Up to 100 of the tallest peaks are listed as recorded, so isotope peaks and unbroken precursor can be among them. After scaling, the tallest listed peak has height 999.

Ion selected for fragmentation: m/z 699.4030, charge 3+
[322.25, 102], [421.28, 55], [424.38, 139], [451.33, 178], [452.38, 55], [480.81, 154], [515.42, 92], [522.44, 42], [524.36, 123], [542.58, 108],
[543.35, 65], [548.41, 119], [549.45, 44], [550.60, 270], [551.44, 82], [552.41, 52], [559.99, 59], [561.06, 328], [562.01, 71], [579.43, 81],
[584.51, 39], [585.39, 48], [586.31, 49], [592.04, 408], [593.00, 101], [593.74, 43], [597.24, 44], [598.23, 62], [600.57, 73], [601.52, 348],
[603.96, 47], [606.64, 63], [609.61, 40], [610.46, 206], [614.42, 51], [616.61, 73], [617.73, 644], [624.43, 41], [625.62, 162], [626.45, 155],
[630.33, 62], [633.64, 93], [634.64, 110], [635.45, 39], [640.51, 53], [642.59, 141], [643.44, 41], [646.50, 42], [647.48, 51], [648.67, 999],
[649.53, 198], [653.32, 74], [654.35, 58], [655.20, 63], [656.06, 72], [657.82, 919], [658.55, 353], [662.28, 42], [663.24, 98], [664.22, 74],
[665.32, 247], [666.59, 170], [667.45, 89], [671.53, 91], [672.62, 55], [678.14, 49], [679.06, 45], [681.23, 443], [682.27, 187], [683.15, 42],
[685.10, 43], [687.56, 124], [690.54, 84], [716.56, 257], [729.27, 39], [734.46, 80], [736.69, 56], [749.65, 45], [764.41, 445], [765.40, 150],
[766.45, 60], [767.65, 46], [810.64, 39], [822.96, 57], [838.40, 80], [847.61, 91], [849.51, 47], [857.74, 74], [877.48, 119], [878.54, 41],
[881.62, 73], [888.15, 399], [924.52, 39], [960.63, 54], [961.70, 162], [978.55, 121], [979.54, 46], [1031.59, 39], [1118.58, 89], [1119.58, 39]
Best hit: (tmtpro)-TISQLLSATLVDEVFR
How sure: 0.99
Other candidates: -
Modifications: a TMTpro tag on the N-terminus
Chemical formula: C88[13C]7H159N21[15N]2O29
Theoretical neutral mass: 2095.1850 Da
Mass error: +1.1 ppm
Intensity explained: 33%
Specificity: one end was not made by the enzyme
Interpreted peaks: y2 at 322.25, y3 at 421.28, y5 at 665.32, y6 at 764.41, y7 at 877.48, y8 at 978.55, y11 2+ at 625.62, b4 at 734.46, b5 at 847.61, b6 at 960.63, b9 2+ at 610.46, b13 2+ at 838.40, b14 2+ at 888.15, b15 2+ at 961.70, b9-H2O 2+ at 601.52, b10-H2O 2+ at 657.82, y8-H2O 2+ or b6 2+ at 480.81, b11 2+ or b4-H2O at 716.56, b8 or y10-H2O at 1118.58, y6 isotope at 765.40, y7 isotope at 878.54, y8 isotope at 979.54

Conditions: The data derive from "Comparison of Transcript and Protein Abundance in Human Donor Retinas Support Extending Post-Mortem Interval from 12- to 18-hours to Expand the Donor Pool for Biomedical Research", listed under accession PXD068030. Sample species: Homo sapiens. The sample: material: retina (macular punch inferior to fovea); mixed in multiplex: post-mortem interval 12 h and 18 h, 7 donors; fraction: high pH fraction 32% acetonitrile. Proteins were cut into peptides with trypsin. Spectra were recorded on Orbitrap Eclipse using CID fragmentation. Fragment masses are of low resolution, good to about 0.5 m/z.